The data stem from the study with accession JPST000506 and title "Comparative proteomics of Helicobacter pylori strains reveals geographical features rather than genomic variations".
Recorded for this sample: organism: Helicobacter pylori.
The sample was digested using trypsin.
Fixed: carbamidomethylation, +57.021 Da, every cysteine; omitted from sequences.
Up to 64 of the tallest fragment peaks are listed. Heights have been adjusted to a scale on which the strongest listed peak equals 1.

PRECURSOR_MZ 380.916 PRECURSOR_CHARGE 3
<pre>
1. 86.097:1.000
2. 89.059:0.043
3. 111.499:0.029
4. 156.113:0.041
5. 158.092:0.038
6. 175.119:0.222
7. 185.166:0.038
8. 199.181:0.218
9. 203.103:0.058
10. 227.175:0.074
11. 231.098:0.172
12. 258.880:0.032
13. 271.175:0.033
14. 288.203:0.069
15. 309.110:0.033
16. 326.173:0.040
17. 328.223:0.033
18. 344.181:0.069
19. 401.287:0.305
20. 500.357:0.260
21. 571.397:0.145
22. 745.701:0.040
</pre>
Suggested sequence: LITEIAVLLR (0.99)
Mods: none | Formula: C53H97N13O14 | Backbone bonds with an ion: 7 of 9 | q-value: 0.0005 | Precursor neutral mass: 1139.726 Da | Residues the ladder does not order: E4-I5
Annotation: 86.097 immonium L/I, 158.092 y1-17, 175.119 y1, 199.181 a2, 203.103 internal TE-28, 227.175 b2, 231.098 internal TE, 271.175 y2-17, 288.203 y2, 326.173 internal ITE-18, 328.223 b3, 344.181 internal ITE, 401.287 y3, 500.357 y4, 571.397 y5